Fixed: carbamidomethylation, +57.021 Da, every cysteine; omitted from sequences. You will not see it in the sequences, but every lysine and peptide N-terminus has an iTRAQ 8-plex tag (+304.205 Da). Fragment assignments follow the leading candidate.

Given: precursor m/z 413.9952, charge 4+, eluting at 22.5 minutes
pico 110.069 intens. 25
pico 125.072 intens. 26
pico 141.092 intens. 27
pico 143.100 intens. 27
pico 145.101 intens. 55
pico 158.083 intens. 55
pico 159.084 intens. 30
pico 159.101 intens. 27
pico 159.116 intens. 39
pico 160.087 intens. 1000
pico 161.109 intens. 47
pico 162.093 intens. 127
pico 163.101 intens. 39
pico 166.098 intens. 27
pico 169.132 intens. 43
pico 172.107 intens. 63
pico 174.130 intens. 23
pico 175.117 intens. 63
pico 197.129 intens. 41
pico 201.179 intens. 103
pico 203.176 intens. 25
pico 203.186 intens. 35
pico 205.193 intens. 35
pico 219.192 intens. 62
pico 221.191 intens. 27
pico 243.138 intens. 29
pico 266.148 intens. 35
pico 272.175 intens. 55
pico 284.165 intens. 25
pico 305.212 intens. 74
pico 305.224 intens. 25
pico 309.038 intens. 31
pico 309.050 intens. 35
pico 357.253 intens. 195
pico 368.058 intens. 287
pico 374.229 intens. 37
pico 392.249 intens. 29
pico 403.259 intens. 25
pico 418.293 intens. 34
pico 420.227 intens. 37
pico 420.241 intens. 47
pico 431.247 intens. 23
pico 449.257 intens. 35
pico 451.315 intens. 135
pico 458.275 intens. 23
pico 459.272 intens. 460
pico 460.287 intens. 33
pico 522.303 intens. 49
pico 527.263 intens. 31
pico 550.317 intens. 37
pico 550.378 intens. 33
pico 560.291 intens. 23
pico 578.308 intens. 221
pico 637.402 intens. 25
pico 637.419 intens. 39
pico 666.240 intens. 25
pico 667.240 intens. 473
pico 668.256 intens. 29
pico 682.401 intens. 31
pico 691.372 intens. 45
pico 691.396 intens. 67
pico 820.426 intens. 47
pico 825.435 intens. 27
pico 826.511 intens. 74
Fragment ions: 451.32 = y1 | 550.38 = y2 | 637.42 = y3 | 392.25 = b1 | 449.26 = b2 | 578.31 = b3 | 691.40 = b4 | 820.43 = b5 | 431.25 = b2-H2O | 560.29 = b3-H2O | 550.32 = a3 | 305.21 = cleaved tag
First choice: SGEIEPVSVK
P(correct): 90%
Competing matches: n/a
Modifications: only the fixed ones
Calculated monoisotopic mass: 1651.9606 Da
Mass error: -5.4 ppm
Measured neutral mass: 1651.952 Da
Residues whose order the peaks leave open: P6-V7

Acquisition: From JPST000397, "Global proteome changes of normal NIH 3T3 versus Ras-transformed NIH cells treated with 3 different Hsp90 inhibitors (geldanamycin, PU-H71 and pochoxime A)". The sample under study is from Mus musculus. The sample: material: cultured fibroblast cells; time: 24 h treatment; medium: DMEM with 10% fetal bovine serum; mixed in run: normal NIH-3T3 and Ras-transformed NIH-3T3 cells treated with vehicle (DMSO), geldanamycin, PU-H71 or pochoxime A. Cleavage enzyme: trypsin. The spectra were recorded on TripleTOF 5600.